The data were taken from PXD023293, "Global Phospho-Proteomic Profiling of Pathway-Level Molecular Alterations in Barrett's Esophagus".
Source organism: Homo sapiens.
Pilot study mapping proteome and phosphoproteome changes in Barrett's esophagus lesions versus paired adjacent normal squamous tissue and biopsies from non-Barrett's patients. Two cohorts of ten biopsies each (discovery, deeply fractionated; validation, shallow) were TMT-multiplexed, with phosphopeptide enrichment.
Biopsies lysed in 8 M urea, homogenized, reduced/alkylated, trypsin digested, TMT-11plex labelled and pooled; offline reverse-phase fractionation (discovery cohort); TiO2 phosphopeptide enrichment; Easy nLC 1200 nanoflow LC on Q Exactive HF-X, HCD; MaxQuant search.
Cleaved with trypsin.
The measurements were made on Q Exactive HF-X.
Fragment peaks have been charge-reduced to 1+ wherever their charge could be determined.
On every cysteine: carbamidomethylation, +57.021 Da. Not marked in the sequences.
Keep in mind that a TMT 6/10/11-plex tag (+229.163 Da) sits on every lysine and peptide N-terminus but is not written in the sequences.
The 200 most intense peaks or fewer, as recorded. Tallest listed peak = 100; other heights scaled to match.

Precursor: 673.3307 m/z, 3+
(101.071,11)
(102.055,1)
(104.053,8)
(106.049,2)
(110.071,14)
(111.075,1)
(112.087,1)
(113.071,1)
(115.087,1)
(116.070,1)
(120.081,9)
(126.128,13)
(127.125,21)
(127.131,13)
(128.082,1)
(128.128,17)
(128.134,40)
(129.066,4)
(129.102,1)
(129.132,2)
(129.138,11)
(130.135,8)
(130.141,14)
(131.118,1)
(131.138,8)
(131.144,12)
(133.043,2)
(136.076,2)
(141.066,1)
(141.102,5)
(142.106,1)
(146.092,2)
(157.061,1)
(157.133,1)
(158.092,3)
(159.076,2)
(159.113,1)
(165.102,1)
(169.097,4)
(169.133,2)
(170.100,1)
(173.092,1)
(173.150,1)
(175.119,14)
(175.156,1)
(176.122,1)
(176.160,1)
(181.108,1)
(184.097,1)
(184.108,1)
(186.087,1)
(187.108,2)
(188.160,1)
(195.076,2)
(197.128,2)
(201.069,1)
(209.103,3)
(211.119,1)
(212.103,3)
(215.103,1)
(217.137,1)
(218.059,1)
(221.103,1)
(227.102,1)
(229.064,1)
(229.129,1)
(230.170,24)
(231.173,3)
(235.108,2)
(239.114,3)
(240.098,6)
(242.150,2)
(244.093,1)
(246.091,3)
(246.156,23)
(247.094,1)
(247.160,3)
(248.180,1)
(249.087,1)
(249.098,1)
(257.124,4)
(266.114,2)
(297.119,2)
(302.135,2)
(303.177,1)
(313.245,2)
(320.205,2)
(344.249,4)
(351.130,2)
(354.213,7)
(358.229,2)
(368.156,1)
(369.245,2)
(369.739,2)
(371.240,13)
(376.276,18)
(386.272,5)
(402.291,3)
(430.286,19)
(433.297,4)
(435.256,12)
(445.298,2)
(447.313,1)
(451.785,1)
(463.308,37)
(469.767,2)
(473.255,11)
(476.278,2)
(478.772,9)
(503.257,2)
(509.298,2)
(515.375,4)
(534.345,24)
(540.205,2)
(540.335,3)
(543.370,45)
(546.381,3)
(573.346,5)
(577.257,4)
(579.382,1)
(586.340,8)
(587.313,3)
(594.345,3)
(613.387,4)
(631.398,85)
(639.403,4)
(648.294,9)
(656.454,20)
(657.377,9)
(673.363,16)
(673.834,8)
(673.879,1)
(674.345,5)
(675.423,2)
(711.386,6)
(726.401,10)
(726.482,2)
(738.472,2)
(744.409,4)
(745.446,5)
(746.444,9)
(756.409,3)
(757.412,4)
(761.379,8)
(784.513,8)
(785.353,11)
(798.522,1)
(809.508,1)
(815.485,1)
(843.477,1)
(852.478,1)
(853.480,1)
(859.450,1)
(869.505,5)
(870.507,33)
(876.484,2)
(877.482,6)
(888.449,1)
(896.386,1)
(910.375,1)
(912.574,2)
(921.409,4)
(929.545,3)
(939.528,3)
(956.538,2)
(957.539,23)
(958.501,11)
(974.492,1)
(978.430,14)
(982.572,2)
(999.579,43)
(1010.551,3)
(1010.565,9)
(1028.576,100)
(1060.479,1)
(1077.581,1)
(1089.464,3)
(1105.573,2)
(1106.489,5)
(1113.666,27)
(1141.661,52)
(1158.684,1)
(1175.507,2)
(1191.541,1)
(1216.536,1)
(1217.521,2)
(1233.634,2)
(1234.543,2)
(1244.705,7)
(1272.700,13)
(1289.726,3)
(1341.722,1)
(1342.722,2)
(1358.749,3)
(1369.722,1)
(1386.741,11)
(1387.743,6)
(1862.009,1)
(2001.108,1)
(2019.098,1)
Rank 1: GADLASVDFQHASEDAR - 0.90
Modifications: only the fixed ones | Elemental formula: C82[13C]4H133N24[15N]O31 | Theoretical neutral mass: 2016.9704 Da | Bonds covered: 13 of 16 | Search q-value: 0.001 | Source protein: Leukocyte elastase inhibitor (SERPINB1, P30740)
Peak assignments: y1 = 175.119; y2 = 246.156; y5 = 577.257; y6 = 648.294; y7 = 785.353; y9 = 1060.479; y10 = 1175.507; b2 = 358.229; b3 = 473.255; b4 = 586.340; b5 = 657.377; b6 = 744.409; b7 = 843.477; b8 = 958.501; b9 = 1105.573; b10 = 1233.634; y1-NH3 = 158.092; y2-NH3 = 229.129; y8-NH3 = 896.386; b6-H2O = 726.401; a7 = 815.485; a9 = 1077.581; Q immonium = 101.071; E immonium = 102.055; H immonium = 110.071; R-NH3 immonium = 112.087; F immonium = 120.081; cleaved tag = 230.170; reporter = 126.128; reporter = 127.125; reporter = 127.131; reporter = 128.128; reporter = 128.134; reporter = 129.132; reporter = 129.138; reporter = 130.135; reporter = 130.141; reporter = 131.138; reporter = 131.144; H immonium M+1 = 111.075; y1 M+1 = 176.122; cleaved tag M+1 = 231.173; y2 M+1 = 247.160